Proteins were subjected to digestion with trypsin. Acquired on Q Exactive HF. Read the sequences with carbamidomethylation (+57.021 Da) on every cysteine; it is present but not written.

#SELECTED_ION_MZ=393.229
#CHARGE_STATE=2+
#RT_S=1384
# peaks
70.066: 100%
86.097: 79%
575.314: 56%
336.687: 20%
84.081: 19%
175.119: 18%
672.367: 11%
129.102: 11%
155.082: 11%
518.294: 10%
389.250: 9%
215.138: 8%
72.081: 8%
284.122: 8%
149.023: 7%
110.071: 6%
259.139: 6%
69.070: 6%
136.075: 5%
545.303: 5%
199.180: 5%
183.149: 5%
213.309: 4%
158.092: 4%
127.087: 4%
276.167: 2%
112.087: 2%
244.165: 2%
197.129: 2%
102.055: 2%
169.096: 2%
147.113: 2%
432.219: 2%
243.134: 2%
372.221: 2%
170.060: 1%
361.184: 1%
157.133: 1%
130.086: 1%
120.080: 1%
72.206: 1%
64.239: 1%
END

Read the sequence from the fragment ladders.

The precursor at m/z 393.229 with charge 2+ has a neutral mass of 784.443 Da.

Beginning at water plus a proton (19.018), read the y ions from the C-terminus:
y1 175.119: +156.101 = R
y2 276.167: +101.048 = T
y3 389.250: +113.083 = L/I
y4 518.294: +129.044 = E
y5 575.314: +57.020 = G
y6 672.367: +97.053 = P
How far from the last y ion to MH+? 113.08 = L/I

Calculated mass 784.444 Da; matched peptide IPGEITR. The mass differences alone cannot distinguish L from I.

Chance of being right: 99%
Fragment assignments: 70.066 immonium P, 86.097 immonium L/I, 102.055 immonium E, 112.087 immonium R-NH3, 127.087 int(PG-CO), 155.082 int(PG), 158.092 y_1-NH3, 175.119 y_1, 183.149 a_2, 197.129 int(IT-H2O), 215.138 int(IT), 243.134 int(EI), 259.139 y_2-NH3, 276.167 y_2, 284.122 int(PGE), 336.687 y_6++, 372.221 y_3-NH3, 389.250 y_3, 518.294 y_4, 575.314 y_5, 672.367 y_6